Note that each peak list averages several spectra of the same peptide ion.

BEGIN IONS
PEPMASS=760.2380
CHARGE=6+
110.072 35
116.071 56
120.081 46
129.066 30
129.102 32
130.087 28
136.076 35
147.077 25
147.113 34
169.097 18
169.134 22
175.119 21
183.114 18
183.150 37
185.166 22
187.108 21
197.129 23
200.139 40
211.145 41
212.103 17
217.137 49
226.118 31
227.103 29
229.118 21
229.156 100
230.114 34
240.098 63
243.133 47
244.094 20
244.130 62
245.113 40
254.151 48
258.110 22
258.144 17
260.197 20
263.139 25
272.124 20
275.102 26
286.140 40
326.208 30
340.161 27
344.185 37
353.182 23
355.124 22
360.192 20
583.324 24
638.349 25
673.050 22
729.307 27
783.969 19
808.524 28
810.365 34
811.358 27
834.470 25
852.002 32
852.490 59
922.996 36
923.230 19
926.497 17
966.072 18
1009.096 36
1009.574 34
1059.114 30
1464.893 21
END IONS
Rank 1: EQLEDNVVLGTLMLEQDEVDGLVSGAVHTTANTIRPPLQLIK
Est. probability: 60%
Alternative assignments: -
Marked peaks: imm H at 110.072, y1-18 at 129.102, y1-17 at 130.087, y1 at 147.113, internal VSG-18 at 226.118, a2 at 230.114, b2-18 at 240.098, internal VSG at 244.130, b2 at 258.110, y2 at 260.197, internal VDG at 272.124, internal DGL at 286.140, internal HTT at 340.161, b3-18 at 353.182, y19(3+) at 673.050, b6 at 729.307, y7 at 808.524, b7-18 at 810.365, b7-18 isotope at 811.358, y15(2+) at 852.002, y15(2+) isotope at 852.490, y13 at 1464.893

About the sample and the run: The sample was obtained from Escherichia coli. The fragmentation method was HCD.